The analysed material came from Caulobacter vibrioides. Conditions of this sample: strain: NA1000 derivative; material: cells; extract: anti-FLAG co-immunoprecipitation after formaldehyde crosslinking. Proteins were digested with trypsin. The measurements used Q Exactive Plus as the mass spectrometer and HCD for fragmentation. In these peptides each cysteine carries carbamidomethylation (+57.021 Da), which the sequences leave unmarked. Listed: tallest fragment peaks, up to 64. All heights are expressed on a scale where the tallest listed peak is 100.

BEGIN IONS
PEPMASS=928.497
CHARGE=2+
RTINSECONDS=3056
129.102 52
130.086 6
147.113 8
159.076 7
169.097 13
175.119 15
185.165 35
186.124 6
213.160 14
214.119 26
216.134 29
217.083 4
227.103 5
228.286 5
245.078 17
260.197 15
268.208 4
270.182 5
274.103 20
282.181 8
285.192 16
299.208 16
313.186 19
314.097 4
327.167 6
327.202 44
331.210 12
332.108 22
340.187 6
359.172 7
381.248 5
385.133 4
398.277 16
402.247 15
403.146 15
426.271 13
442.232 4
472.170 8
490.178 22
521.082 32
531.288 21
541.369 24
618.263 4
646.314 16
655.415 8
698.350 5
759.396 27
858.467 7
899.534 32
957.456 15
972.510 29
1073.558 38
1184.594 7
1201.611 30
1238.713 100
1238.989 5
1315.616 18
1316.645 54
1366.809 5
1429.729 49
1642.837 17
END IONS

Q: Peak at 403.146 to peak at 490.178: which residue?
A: The observed gap, 87.032, agrees with the residue mass of serine (S), 87.032.

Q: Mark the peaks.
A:
y1-H2O 129.102
y1-NH3 130.086
y1 147.113
b2 159.076
y2 260.197
b3 274.103
PAL internal 282.181
SKP internal 313.186
DES-H2O internal 314.097
DES internal 332.108
PEL internal 340.187
PFN internal 359.172
b4-H2O 385.133
b4 403.146
ESKP internal 442.232
b5-H2O 472.170
b5 490.178
y5 541.369
y6 655.415
PELPFN internal 698.350
y8 899.534
b9 957.456
y11 1238.713
b12 1315.616
y12 1366.809

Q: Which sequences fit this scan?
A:
- SADESKPELPFNPALLK - 0.99
Apparently also in the isolation window: IVGGVLDQTNVLDEAGVR (2+), giving y1 175.119, b2 213.160, b3 270.182, b4 327.202, y3 331.210, y4 402.247, b5 426.271, y5 531.288, y6 646.314, y7 759.396, y8 858.467, y9 972.510, y10 1073.558, y11 1201.611, y12 1316.645, y13 1429.729, y16 1642.837